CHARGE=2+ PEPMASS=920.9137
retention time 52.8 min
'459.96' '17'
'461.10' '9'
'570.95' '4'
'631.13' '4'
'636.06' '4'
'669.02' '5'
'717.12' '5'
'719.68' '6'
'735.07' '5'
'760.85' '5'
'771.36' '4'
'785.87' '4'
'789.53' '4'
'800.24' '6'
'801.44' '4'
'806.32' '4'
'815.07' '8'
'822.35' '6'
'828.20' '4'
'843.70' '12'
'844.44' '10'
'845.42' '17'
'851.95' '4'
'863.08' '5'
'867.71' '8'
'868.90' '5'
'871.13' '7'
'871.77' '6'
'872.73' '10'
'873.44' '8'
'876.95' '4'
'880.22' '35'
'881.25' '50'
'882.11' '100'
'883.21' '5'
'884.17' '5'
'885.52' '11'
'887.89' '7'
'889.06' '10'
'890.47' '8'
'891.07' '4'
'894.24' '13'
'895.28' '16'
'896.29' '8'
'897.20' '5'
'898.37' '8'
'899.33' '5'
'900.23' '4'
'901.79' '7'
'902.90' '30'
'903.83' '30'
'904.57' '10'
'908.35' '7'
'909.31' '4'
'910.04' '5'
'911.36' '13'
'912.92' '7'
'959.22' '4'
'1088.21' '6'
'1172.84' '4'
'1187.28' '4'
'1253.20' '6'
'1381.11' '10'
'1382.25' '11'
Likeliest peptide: M[Oxidation]TEEFVEELEQPESK, 90%
Calculated monoisotopic mass: 1839.8084 Da | Mass error: +2.4 ppm | Share of listed intensity explained: 24% | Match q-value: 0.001 | Observed mass: 1839.813 Da | Residues the ladder does not order: M1-F5, E8-L9, P12-K15
Ions assigned: y4 459.96; y6 717.12; y8 959.22; y9 1088.21; y10 1187.28; b7 882.11; b10 1253.20; b5-H2O 636.06; b6-H2O 735.07; b7 13C 883.21

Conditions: The digestion used trypsin. The fragmentation method was CID. Low-resolution MS/MS; allow 0.5 m/z on fragment masses.